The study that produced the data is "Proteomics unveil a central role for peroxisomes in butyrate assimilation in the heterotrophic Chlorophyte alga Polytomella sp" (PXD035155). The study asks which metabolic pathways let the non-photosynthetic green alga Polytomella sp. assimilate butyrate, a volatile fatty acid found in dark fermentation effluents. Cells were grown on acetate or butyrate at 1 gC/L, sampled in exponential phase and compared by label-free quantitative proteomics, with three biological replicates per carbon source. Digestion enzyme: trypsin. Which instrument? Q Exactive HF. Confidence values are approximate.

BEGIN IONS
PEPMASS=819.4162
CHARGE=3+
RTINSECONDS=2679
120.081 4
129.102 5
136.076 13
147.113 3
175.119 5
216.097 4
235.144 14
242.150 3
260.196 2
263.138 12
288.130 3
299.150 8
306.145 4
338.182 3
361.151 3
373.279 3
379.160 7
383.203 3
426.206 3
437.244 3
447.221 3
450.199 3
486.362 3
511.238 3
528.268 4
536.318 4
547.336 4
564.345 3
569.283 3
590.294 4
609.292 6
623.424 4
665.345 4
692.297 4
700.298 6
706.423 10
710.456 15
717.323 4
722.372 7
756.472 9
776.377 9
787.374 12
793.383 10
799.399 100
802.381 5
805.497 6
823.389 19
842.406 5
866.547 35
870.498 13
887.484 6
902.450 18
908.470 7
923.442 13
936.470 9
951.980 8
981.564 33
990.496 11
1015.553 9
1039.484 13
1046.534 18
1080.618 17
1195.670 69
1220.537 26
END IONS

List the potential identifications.
* VYYSQYAGTEVDVDGVSHLLLK | 99%

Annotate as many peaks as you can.
147.113 = y1, 260.196 = y2, 373.279 = y3, 486.362 = y4, 623.424 = y5, 710.456 = y6, 866.547 = y8, 981.564 = y9, 1195.670 = y11, 908.470 = y17²⁺, 263.138 = b2, 426.206 = b3, 129.102 = y1-H2O, 235.144 = a2, 338.182 = int. SHL, 361.151 = int. YSQ-H2O, 379.160 = int. YSQ, 450.199 = int. SQYA, 136.076 = Imm-Y

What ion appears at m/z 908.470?
The peak at m/z 908.470 is the ion y17²⁺, which here means the last 17 residues (YAGTEVDVDGVSHLLLK), charge 2+.

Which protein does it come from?
20 kDa chaperonin, chloroplastic (PPAR00522_LOCUS14224, A0A7S0VBJ0, Polytomella parva), residues 88 to 109; number of other genes with the same peptide: 1.